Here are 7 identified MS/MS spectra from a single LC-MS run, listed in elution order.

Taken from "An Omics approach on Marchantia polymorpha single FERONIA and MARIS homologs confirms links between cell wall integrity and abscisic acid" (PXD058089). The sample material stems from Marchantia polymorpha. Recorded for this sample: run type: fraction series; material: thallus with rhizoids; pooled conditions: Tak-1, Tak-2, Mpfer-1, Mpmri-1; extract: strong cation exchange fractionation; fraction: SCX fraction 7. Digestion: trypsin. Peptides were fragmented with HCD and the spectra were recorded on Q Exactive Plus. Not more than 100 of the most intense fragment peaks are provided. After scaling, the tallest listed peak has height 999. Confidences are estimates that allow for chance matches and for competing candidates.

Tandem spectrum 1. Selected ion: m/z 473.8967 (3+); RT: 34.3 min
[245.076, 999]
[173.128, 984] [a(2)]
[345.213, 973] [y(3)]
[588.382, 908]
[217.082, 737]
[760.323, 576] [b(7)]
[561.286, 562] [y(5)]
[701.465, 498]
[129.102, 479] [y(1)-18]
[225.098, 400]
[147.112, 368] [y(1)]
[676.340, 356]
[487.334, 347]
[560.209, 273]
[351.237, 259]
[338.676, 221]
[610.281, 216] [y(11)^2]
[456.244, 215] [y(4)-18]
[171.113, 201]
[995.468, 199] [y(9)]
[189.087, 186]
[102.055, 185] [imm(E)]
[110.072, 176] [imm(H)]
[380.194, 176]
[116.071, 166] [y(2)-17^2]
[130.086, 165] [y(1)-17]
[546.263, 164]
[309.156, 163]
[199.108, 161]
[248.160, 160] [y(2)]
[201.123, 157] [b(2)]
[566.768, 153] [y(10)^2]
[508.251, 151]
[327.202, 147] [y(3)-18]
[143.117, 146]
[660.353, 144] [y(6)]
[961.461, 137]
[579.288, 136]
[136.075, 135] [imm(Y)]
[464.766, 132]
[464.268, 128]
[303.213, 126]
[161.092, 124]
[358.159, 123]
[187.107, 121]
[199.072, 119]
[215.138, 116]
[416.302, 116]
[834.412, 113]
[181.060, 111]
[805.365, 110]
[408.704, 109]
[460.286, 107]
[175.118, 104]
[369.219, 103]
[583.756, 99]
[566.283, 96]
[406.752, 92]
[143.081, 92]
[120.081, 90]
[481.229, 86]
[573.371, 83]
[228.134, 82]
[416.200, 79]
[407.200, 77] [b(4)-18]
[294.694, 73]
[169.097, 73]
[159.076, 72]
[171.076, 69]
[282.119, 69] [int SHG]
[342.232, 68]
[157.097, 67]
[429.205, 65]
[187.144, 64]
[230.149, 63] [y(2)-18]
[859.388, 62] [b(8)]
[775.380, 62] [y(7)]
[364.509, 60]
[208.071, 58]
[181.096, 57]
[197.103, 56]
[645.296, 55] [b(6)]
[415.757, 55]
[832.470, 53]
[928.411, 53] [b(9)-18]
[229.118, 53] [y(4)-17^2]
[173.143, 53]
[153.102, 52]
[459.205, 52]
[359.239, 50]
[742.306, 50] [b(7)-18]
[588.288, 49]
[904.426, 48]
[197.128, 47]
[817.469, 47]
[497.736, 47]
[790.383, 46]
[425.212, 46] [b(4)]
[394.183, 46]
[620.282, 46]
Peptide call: SLSHGYDVSEPTK
Probability correct: 99%
Alternative assignments: none
Molecular formula: C61H94N16O23; Backbone bonds with an ion: 9 of 12

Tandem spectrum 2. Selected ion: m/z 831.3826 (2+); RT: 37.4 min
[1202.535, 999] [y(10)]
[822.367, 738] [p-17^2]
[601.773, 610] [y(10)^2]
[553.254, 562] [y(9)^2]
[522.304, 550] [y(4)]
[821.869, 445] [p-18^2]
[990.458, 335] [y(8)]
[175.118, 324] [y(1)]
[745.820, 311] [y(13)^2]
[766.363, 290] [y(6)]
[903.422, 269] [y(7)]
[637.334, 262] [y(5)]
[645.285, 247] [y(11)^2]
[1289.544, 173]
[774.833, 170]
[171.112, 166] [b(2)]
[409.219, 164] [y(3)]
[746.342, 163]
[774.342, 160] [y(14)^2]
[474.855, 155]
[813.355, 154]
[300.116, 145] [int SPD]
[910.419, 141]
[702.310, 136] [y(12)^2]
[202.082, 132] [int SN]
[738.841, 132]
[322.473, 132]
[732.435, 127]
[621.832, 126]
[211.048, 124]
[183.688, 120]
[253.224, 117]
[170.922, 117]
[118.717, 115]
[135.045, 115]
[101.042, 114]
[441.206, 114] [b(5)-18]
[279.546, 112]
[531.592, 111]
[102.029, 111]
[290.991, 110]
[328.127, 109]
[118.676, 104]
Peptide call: LGSNSPDSHEDIAYR isolated at M+1
Probability correct: 99%
Alternative assignments: none
Molecular formula: C69H105N21O27; Backbone bonds with an ion: 13 of 14

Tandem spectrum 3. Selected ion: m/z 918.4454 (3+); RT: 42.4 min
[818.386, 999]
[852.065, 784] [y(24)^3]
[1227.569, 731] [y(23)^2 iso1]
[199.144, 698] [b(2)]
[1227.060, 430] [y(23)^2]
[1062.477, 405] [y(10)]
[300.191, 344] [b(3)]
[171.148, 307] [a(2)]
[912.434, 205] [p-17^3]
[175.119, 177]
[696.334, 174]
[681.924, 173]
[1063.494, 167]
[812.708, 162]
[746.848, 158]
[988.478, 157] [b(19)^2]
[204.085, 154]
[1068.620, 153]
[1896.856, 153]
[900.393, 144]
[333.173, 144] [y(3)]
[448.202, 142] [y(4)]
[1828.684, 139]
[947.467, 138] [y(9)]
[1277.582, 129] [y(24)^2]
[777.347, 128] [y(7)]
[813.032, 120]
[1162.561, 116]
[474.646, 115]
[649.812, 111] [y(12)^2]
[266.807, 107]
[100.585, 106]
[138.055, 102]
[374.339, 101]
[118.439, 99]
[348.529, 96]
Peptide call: VVTPGEDKKAEGENHVDAVVTEDGEK isolated at M+1
Probability correct: 90%
Alternative assignments: none
Molecular formula: C115H186N32O46; Backbone bonds with an ion: 8 of 25

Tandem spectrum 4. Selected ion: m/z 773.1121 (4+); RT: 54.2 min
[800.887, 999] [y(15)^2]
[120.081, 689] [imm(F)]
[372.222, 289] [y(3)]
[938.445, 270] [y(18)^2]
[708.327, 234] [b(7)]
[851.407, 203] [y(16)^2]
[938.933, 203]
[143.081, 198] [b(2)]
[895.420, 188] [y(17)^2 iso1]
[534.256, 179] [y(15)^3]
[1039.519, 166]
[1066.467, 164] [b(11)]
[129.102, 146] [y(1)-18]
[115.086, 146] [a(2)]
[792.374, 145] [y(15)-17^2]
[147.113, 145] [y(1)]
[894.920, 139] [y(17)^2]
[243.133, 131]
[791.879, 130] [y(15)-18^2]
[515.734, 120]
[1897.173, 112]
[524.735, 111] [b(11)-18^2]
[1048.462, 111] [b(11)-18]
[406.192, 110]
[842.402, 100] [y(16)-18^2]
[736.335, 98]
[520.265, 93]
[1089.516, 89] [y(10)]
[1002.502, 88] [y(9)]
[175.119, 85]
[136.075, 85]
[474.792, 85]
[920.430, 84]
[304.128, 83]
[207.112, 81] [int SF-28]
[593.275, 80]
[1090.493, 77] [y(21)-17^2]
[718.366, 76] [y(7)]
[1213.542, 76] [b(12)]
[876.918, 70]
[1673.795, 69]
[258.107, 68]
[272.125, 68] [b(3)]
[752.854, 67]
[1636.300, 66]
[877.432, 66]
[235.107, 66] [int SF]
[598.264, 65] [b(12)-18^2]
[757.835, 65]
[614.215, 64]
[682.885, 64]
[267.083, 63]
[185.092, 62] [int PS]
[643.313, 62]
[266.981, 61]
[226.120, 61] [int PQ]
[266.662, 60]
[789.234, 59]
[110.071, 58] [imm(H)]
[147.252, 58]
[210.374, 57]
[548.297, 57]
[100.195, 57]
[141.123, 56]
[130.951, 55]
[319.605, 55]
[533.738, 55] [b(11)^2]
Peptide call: AAEEVHAPSSSFSSTPTNAQSHFTSGTPQK isolated at M+1
Probability correct: 90%
Alternative assignments: none
Molecular formula: C131H198N38O49; Backbone bonds with an ion: 13 of 29

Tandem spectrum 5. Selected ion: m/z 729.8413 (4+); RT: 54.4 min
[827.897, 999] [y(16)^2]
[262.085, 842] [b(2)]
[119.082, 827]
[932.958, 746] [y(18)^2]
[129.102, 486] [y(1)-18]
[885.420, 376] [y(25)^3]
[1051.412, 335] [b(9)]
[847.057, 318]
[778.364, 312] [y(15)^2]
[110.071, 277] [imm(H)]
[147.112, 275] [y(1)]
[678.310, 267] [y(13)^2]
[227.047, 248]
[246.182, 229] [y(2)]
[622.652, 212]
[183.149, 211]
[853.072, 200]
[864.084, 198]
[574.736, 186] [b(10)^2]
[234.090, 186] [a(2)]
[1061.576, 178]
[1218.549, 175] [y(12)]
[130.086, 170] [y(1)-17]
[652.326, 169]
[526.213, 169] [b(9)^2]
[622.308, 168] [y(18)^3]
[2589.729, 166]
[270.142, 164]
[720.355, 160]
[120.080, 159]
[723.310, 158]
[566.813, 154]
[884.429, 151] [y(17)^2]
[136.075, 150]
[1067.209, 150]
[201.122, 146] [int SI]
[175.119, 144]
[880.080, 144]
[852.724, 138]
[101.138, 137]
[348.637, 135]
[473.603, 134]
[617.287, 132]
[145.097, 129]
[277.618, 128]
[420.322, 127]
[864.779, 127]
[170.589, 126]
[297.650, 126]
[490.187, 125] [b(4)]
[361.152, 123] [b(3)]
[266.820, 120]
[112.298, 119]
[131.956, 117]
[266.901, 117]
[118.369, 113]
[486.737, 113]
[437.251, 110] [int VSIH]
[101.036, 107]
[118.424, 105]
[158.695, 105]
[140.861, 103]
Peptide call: TC(cam)VEM(ox)GDKNPIVSIHDQGAGGNC(cam)NVVK isolated at M+1
Probability correct: 90%
Alternative assignments: none
Molecular formula: C118H195N37O43S3; Backbone bonds with an ion: 11 of 26

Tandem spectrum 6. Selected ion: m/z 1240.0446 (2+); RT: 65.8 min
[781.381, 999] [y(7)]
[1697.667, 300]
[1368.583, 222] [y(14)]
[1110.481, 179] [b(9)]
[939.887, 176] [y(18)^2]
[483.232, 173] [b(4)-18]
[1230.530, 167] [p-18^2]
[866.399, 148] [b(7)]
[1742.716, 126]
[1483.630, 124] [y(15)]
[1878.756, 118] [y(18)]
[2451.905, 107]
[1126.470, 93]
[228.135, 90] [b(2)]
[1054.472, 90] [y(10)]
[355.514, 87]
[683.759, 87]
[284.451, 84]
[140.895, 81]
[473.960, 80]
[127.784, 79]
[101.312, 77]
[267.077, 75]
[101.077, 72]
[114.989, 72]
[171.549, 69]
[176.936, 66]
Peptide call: NLSWVHEEDGAGETGDPATSYSR isolated at M+1
Probability correct: 90%
Alternative assignments: none
Molecular formula: C104H152N30O41; Backbone bonds with an ion: 7 of 22

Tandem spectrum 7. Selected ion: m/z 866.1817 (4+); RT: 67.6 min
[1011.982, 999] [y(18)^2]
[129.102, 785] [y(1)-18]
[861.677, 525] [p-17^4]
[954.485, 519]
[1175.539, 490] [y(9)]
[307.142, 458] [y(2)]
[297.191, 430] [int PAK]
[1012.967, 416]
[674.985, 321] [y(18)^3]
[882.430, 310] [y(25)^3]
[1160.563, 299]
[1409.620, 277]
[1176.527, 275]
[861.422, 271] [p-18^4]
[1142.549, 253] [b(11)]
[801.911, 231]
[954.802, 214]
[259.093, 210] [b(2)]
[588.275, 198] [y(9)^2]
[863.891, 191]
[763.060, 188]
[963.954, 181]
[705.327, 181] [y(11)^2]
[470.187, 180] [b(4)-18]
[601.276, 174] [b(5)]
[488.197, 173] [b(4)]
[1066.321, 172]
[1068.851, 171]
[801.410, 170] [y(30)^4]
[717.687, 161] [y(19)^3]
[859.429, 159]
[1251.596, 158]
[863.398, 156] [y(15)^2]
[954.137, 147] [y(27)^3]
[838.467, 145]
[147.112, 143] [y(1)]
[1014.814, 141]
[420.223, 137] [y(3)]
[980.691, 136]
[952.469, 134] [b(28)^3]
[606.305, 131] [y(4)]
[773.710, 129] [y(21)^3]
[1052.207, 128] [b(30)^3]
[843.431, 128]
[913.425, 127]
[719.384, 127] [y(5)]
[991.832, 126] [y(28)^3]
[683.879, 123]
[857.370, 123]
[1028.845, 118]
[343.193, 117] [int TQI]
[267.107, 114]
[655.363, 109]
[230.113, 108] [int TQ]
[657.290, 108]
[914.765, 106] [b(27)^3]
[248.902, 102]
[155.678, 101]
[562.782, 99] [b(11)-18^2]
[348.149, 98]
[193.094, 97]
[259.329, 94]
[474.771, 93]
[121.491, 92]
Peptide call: EETQISKPSAAPAKPTVSSAAPHPEDDIWIC(cam)K isolated at M+1
Probability correct: 90%
Alternative assignments: none
Molecular formula: C151H238N40O51S; Backbone bonds with an ion: 15 of 31